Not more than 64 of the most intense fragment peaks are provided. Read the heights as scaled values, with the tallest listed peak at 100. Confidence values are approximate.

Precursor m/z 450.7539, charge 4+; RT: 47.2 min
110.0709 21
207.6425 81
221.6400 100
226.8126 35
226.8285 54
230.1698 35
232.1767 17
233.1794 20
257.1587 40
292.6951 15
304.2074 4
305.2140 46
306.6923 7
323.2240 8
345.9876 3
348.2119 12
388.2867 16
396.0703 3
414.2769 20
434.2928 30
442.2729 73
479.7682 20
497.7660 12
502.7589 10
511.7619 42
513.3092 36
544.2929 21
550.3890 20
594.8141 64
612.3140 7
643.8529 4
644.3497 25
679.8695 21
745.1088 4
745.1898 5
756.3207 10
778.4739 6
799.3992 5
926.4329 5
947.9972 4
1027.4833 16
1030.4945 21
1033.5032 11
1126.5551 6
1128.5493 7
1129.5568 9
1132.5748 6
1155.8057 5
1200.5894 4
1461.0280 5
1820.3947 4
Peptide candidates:
* (tmtpro)-HAVTEASPMVK(tmtpro), carrying a sodium ion in place of a proton (+21.982 Da) at an undetermined site: 0.90
Observed mass: 1798.986 Da
Marked peaks: imm. H at 110.0709, b1++ at 221.6400, b2++ at 257.1587, tag ion at 305.2140, b3++ at 306.6923, b4-H2O++ at 348.2119, a1 at 414.2769, y1-NH3 at 434.2928, b1 at 442.2729, b7-H2O++ at 502.7589, b7++ at 511.7619, b2 at 513.3092, y7++ at 544.2929, y2 at 550.3890, y8++ at 594.8141, y9++ at 644.3497, y10++ at 679.8695, y4 at 778.4739

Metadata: The protease here was trypsin. Recorded on Orbitrap Fusion Lumos.